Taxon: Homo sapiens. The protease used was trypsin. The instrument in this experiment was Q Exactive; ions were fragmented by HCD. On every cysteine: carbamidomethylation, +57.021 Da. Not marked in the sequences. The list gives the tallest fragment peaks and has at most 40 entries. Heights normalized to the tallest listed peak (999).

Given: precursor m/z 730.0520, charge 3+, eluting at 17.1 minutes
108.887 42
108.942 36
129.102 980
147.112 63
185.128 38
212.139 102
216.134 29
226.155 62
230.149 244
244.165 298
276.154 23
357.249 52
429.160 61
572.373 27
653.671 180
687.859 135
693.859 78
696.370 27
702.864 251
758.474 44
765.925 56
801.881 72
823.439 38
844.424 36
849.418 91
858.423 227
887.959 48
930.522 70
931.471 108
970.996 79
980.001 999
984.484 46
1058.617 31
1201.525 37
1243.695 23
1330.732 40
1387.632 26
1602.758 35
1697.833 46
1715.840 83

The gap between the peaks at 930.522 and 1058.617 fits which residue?
A gap of 128.095 fits lysine (K), residue mass 128.095.

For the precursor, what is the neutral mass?
2187.134 Da, calculated as (m/z − 1.00728) × 3.

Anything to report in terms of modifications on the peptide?
No, nothing to report.

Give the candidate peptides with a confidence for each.
TKPSEDSLSGQKGDSVSKLPK
Estimated confidence: 99%
Other candidates: none

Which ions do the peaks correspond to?
980.001 -> y19^2 | 129.102 -> y1-H2O | 244.165 -> y2 | 230.149 -> b2 | 858.423 -> b8 | 653.671 -> y19^3 | 931.471 -> y18^2 | 212.139 -> b2-H2O | 970.996 -> y19-H2O^2 | 930.522 -> y9 | 147.112 -> y1 | 226.155 -> y2-H2O | 429.160 -> int(PSED) | 765.925 -> y15^2 | 357.249 -> y3 | 887.959 -> y17^2 | 758.474 -> y7 | 1330.732 -> y13 | 823.439 -> y16^2 | 1058.617 -> y10 | 216.134 -> int(SK) | 572.373 -> y5 | 696.370 -> y20^3 | 1243.695 -> y12